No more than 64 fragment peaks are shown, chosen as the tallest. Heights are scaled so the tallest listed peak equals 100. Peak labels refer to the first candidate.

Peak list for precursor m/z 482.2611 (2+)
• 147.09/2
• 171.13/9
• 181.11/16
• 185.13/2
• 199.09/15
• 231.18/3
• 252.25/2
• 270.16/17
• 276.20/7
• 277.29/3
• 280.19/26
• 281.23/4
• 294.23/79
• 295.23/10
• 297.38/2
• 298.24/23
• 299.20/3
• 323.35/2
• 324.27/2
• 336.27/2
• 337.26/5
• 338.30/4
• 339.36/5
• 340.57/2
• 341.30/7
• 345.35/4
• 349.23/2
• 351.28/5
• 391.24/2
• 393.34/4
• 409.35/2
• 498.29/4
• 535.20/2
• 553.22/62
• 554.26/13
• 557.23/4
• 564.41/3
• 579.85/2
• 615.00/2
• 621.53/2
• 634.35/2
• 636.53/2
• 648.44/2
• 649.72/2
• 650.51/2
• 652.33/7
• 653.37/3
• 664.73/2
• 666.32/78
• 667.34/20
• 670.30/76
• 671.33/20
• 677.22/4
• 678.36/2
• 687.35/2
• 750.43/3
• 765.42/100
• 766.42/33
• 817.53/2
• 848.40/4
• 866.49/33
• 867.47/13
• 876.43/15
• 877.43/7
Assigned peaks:
147.09 y1 +K
294.23 y2 +F
553.22 y5 +SGD
666.32 y6 +I
765.42 y7 +V
866.49 y8 +T
199.09 b2 +PT
298.24 b3 +V
498.29 b5 +IS
670.30 b7 +GD
817.53 b8 +F
276.20 y2-H2O
848.40 y8-H2O
181.11 b2-H2O
280.19 b3-H2O
393.34 b4-H2O
652.33 b7-H2O
171.13 a2
270.16 a3
554.26 y5 M+1
653.37 b7-H2O M+1
667.34 y6 M+1
671.33 b7 M+1
766.42 y7 M+1
867.47 y8 M+1
Proposed peptides:
1. PTVISGDFK, probability 0.99
Mods: none
Calculated monoisotopic mass: 962.5073 Da
Mass error: +0.4 ppm
Backbone bonds with an ion: 7 of 8
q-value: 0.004
Measured neutral mass: 962.508 Da

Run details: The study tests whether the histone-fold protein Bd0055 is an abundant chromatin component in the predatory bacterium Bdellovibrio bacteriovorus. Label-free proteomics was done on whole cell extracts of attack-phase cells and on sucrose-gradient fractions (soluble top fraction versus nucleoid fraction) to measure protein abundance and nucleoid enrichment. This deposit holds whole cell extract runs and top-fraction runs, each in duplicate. Sample details: organism: Bdellovibrio bacteriovorus; material: cells; extract: sucrose gradient top fraction (soluble cytosolic proteins); method: LTQ Orbitrap Velos, CID, 120 min stepped gradient. Proteins were digested with trypsin. Dissociation method: CID. Fragment m/z values are accurate only to about 0.5.